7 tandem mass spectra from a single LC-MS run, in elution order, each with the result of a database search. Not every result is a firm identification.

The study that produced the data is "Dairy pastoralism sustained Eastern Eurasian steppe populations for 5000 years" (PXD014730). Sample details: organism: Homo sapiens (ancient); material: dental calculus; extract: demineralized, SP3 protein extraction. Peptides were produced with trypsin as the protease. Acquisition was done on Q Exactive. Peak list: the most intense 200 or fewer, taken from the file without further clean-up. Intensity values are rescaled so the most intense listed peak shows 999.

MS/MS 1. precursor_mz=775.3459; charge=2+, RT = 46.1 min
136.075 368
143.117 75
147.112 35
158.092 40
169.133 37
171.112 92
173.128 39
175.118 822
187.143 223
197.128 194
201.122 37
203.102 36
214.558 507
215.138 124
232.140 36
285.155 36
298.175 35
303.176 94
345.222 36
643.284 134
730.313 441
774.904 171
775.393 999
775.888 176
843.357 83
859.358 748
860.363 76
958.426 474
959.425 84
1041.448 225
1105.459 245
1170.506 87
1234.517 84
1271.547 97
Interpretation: LTTEM(ox)VESGM(diox)FTR
Est. probability: 0.85
Competing matches: n/a
PTMs: oxidation on M5 and dioxidation on M10 | Precursor mass error: -1.8 ppm | Observed mass: 1548.677 Da
Marked peaks: 158.092 y_1-NH3; 175.118 y_1; 187.143 a_2; 197.128 b_2-H2O; 203.102 int. TT; 215.138 b_2; 298.175 b_3-H2O; 643.284 y_5; 730.313 y_6; 859.358 y_7; 860.363 y_7 iso1; 958.426 y_8; 959.425 y_8 iso1; 1105.459 y_9; 1170.506 y_10-CH4SO; 1271.547 y_11-CH4SO

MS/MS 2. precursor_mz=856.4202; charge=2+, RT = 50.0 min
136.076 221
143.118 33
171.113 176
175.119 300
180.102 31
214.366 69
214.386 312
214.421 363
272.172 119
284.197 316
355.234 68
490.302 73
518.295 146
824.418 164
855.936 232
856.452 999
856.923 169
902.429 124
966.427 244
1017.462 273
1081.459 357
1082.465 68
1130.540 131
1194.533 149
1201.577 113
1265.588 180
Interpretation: GLLYAIN(deam)GGRDEM(ox)TGK
Est. probability: 0.90
Competing matches: n/a
PTMs: deamidation on N7 and oxidation on M13 | Precursor mass error: +0.7 ppm | Observed mass: 1710.826 Da
Marked peaks: 136.076 imm. Y; 143.118 a_2; 171.113 b_2; 284.197 b_3; 490.302 a_5; 518.295 b_5; 824.418 parent-CH4SO^2+; 902.429 y_9-CH4SO; 966.427 y_9; 1017.462 y_10-CH4SO; 1081.459 y_10; 1082.465 y_10 iso1; 1130.540 y_11-CH4SO; 1194.533 y_11; 1201.577 y_12-CH4SO; 1265.588 y_12

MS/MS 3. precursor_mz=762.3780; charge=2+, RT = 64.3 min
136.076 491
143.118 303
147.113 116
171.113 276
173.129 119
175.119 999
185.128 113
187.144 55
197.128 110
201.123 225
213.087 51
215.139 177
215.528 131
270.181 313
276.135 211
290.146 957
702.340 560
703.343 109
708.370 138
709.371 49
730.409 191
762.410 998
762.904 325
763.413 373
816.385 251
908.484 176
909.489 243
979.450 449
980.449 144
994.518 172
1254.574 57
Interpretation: GLVFQYNPVTN(deam)DR
Est. probability: 0.99
Competing matches: n/a
PTMs: deamidation on N11 | Precursor mass error: -0.1 ppm | Observed mass: 1522.741 Da
Marked peaks: 136.076 imm. Y; 143.118 a_2; 171.113 b_2; 173.129 int. VT-CO; 175.119 y_1; 197.128 int. PV; 201.123 int. VT; 270.181 b_3; 276.135 int. FQ; 290.146 y_2; 702.340 y_6; 703.343 y_6 iso1; 708.370 b_6; 709.371 b_6 iso1; 816.385 y_7; 979.450 y_8; 980.449 y_8 iso1; 1254.574 y_10

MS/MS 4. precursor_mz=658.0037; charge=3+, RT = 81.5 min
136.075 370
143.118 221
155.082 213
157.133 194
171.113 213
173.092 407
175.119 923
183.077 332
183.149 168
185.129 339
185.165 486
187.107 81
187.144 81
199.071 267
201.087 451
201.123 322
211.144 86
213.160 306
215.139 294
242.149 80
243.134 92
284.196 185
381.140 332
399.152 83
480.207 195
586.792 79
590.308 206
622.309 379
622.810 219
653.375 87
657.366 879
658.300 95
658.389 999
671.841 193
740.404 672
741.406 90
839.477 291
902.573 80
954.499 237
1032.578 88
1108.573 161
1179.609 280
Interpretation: EAESVLVAAM(ox)DVSHVLER with an M+1 precursor
Est. probability: 0.99
Competing matches: n/a
PTMs: oxidation on M10 | Observed mass: 1970.989 Da (M+1 peak)
Marked peaks: 143.118 int. VA-CO; 171.113 int. VA; 173.092 a_2; 175.119 y_1; 183.077 b_2-H2O; 185.165 int. VL-CO; 187.107 int. SV; 201.087 b_2; 213.160 int. VL; 215.139 int. LE-CO; 242.149 int. VAA; 243.134 int. LE; 284.196 int. LVA; 399.152 b_4-H2O; 586.792 y_10^2+; 590.308 y_11-CH4SO^2+; 622.309 y_11^2+; 622.810 y_11^2+ iso1; 653.375 y_5; 671.841 y_12^2+; 740.404 y_6; 741.406 y_6 iso1; 839.477 y_7; 954.499 y_8; 1108.573 y_10-CH4SO; 1179.609 y_11-CH4SO

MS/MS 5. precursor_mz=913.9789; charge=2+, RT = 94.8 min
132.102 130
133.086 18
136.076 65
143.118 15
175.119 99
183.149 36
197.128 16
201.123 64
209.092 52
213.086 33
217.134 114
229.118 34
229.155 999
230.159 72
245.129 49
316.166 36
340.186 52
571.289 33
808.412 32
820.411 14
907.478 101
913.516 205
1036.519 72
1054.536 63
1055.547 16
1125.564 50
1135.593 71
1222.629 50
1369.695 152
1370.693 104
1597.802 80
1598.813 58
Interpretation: LDPFAGQVAHVFSVEPL with an M+1 precursor
Est. probability: 0.90
Competing matches: n/a
PTMs: none | Observed mass: 1825.943 Da (M+1 peak)
Marked peaks: 132.102 y_1; 201.123 a_2; 213.086 int. DP; 217.134 int. PF-CO; 229.118 b_2; 229.155 y_2; 230.159 y_2 iso1; 245.129 int. PF; 316.166 int. PFA; 340.186 y_3-H2O; 1036.519 b_10; 1135.593 b_11; 1369.695 b_13; 1370.693 b_13 iso1; 1597.802 b_15; 1598.813 b_15 iso1

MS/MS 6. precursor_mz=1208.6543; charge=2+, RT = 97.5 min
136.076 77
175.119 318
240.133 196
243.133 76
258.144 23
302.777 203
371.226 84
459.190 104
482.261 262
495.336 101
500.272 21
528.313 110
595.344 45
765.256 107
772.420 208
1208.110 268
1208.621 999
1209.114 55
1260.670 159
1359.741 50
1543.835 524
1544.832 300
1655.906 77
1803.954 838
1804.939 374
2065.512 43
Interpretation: GTVIELPYPSVGATEQ(deam)TLLTAVR
Est. probability: 0.75
Competing matches: n/a
Observed mass: 2415.294 Da
Marked peaks: 136.076 imm. Y; 175.119 y_1; 240.133 b_3-H2O; 243.133 int. IE; 258.144 b_3; 371.226 b_4; 482.261 b_5-H2O; 500.272 b_5; 595.344 b_6-H2O; 772.420 y_15^2+; 1260.670 y_12; 1359.741 y_13; 1543.835 y_15; 1544.832 y_15 iso1; 1803.954 y_17

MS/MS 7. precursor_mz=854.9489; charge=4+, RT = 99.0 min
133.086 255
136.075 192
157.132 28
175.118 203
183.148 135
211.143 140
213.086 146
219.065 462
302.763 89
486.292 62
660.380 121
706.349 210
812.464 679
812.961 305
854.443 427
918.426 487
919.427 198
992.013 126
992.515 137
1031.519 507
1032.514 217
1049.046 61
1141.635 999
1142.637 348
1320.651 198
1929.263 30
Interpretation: RYGSELPDLFAAIDEDPSLGKPLEAAPQFLR with an M+1 precursor
Est. probability: 0.90
Competing matches: n/a
PTMs: none | Observed mass: 3415.766 Da (M+1 peak)
Marked peaks: 136.075 imm. Y; 175.118 y_1; 183.148 int. LP-CO; 211.143 int. LP; 213.086 int. PD; 660.380 y_5; 706.349 b_6; 812.464 y_15^2+; 812.961 y_15^2+ iso1; 918.426 b_8; 919.427 b_8 iso1; 992.013 y_18^2+; 992.515 y_18^2+ iso1; 1031.519 b_9; 1032.514 b_9 iso1; 1141.635 y_10; 1142.637 y_10 iso1; 1320.651 b_12